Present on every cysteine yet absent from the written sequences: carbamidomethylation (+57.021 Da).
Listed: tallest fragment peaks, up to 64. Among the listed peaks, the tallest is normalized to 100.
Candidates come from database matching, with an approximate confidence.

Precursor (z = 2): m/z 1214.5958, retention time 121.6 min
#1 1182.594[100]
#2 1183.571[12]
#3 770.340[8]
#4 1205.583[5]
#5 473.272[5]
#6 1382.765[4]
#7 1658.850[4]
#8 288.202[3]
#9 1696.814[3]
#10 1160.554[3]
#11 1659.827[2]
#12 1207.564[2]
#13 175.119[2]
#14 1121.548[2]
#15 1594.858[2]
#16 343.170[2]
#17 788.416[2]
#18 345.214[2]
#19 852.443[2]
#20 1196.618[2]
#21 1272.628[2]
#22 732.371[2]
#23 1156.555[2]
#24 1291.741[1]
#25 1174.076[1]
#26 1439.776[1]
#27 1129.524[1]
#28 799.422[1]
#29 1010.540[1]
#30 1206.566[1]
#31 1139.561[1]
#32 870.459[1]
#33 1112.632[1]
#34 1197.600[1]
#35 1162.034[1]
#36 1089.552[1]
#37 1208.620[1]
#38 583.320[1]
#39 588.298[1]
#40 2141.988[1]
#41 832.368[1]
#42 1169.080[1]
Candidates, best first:
  GERPQSDSSVIPAAATEM[Oxidation]PAELR: 35%
  GERPQSDSSVIPAAATEMP[Oxidation]AELR: 5%
Positional isomers that this scan does not fully resolve.
Neutral mass: 2427.177 Da
Assignments, taking the likeliest candidate:
175.12  y1 +R
288.20  y2 +L
732.37  y6
588.30  y11++
1272.63  y12 +P
1658.85  y16
1121.55  y21++
343.17  b3 +GER
770.34  b7
1156.56  b11
1696.81  b17
1208.62  y12-CH4SO
1182.59  precursor-CH4SO++
1205.58  precursor-H2O++

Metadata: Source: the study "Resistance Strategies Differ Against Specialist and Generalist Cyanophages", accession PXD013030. Recorded for this sample: organism: Synechococcus; treatment: cyanophage infection. Digestion protease: trypsin. Instrument: Q Exactive, HCD.